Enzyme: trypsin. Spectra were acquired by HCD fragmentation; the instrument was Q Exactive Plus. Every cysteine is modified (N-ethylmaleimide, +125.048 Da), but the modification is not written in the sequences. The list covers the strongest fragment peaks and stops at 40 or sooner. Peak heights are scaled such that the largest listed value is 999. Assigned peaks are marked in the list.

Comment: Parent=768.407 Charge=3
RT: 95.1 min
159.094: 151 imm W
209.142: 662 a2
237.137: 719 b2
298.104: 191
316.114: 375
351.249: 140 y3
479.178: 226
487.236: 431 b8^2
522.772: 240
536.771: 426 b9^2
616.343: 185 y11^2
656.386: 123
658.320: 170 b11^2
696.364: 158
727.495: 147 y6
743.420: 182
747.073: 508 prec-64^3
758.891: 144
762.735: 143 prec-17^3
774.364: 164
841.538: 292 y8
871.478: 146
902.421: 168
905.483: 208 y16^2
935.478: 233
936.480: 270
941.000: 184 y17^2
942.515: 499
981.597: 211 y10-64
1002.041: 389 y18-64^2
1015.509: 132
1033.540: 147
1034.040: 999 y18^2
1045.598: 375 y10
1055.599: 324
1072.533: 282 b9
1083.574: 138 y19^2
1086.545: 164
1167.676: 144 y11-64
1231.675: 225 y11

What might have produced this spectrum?
HVWAHLDNVWGM(ox)GGPLR(+10)PVK(+8)
Confidence: confident

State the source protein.
Programmed cell death protein 4 (Pdcd4, Q9VY91), residues 342 to 361.

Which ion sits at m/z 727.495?
m/z 727.495 is labelled y6, which refers to the last 6 residues (PLRPVK), charge 1+.

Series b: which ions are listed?
b2, b8, b9 and b11.